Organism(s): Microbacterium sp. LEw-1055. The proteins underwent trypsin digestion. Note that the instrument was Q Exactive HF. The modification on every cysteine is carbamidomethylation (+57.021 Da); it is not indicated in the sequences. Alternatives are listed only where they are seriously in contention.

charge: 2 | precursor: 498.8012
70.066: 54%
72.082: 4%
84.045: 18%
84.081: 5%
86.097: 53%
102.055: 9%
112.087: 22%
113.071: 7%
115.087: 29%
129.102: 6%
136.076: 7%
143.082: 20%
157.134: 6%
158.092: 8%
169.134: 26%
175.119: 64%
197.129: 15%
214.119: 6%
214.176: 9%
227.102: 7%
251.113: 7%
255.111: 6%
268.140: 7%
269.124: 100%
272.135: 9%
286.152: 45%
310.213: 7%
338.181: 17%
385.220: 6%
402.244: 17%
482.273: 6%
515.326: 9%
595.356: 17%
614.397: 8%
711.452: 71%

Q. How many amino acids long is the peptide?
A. Residues: 8.

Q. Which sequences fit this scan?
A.
1) ERPVLLNR [0.99]

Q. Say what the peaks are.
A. 175.119 y(1), 402.244 y(3), 515.326 y(4), 614.397 y(5), 711.452 y(6), 286.152 b(2), 482.273 b(4), 595.356 b(5), 158.092 y(1)-NH3, 272.135 y(2)-NH3, 385.220 y(3)-NH3, 268.140 b(2)-H2O, 269.124 b(2)-NH3, 102.055 a(1), 169.134 int PV-CO, 197.129 int PV, 310.213 int PVL, 70.066 imm. P, 72.082 imm. V, 84.045 imm. E-H2O, 86.097 imm. L/I, 112.087 imm. R-NH3

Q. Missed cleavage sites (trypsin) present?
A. No.

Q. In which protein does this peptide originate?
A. DNA-directed RNA polymerase subunit beta' (rpoC, A0A147F9T3, Microbacterium testaceum), residues 493 to 500; the same sequence is also encoded elsewhere (other genes: 1).

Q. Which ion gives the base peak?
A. m/z 269.124 corresponds to b(2)-NH3, i.e. the first 2 residues (ER), charge 1+ after loss of ammonia.